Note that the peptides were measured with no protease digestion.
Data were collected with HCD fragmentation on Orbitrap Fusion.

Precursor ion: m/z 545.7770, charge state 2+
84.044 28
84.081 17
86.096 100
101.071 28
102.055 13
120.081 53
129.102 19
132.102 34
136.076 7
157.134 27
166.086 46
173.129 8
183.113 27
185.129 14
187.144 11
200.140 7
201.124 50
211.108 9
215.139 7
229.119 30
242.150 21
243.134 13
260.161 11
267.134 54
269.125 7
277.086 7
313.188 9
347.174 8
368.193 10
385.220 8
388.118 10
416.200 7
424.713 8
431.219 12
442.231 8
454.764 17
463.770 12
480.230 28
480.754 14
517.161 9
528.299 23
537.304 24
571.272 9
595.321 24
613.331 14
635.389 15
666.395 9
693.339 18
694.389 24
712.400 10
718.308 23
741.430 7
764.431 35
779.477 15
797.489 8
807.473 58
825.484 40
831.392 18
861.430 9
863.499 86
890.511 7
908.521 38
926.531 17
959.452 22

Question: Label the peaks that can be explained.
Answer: 132.102 = y1 +L; 260.161 = y2 +Q; 185.129 = b2 +AL; 313.188 = b3 +Q; 442.231 = b4 +E; 571.272 = b5 +E; 718.308 = b6 +M(ox); 831.392 = b7 +L; 959.452 = b8 +Q; 242.150 = y2-H2O; 243.134 = y2-NH3; 157.134 = a2; 84.044 = imm(E-H2O); 86.096 = imm(L/I); 101.071 = imm(Q); 102.055 = imm(E)

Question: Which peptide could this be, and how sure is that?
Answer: ALQEEM(ox)LQL
Confidence: 99%
Looks chimeric with: EVVERVLTF, 2+, precursor 546.31. Ions: 166.086 = y1; 229.119 = b2; 267.134 = y2; 613.331 = b5; 635.389 = y5; 712.400 = b6; 764.431 = y6; 825.484 = b7; 863.499 = y7; 926.531 = b8